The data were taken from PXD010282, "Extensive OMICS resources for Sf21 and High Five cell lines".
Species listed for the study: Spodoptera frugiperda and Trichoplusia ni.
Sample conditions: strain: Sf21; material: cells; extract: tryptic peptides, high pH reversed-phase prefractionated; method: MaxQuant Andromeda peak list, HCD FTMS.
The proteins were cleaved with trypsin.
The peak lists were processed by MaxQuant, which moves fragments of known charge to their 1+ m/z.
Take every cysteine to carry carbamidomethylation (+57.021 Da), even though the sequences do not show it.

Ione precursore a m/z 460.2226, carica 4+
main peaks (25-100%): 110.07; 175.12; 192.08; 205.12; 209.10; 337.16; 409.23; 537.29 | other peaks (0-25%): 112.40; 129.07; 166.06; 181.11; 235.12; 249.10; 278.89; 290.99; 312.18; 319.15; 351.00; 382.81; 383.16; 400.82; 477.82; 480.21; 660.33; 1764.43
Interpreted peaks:
175.12	y(1) +R
312.18	y(2) +H
409.23	y(3) +P
205.12	y(3)^2
537.29	y(5) +GA
209.10	b(2) +AH
337.16	b(3) +Q
319.15	b(3)-H2O
181.11	a(2)
129.07	internal GA
235.12	internal PH
110.07	immonium H
Leading candidate: AHQPADSHQETVGAPHR (very likely, 90%)
PTMs: none | Calculated mass: 1836.8616 Da | Precursor mass error: -0.1 ppm | Share of listed intensity explained: 77% | Protein: SFRICE_029395 (SFRICE_029395, A0A2H1W011) | Position in protein: 239-255 | Neutral mass: 1836.861 Da | Order not shown by the fragments: A1-H2, P4-V12, G13-A14